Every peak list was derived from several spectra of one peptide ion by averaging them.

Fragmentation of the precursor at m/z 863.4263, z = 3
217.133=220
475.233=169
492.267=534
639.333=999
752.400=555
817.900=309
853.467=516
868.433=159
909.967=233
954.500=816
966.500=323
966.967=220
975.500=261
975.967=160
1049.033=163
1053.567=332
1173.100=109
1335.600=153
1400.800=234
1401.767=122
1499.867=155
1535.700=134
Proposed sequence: IMQDYDWHVFSLVTTIFPGYR - fairly high
Modifications: none | Calculated monoisotopic mass: 2587.2570 Da | Intensity explained: 94% | Protein's organism: Rattus norvegicus
Annotation: y4 492.27, y5 639.33, y6 752.40, y7 853.47, y8 954.50, y9 1053.57, y12 1400.80, y13 1499.87, b10 1335.60, b12 1535.70, b13++ 817.90, b14++ 868.43, b16++ 975.50, b17++ 1049.03, y4-NH3 475.23, b15-H2O++ 909.97, b16-H2O++ 966.50, b16-NH3++ 966.97, a2 217.13

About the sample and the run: Species of origin: Rattus norvegicus. The experiment used CID for fragmentation.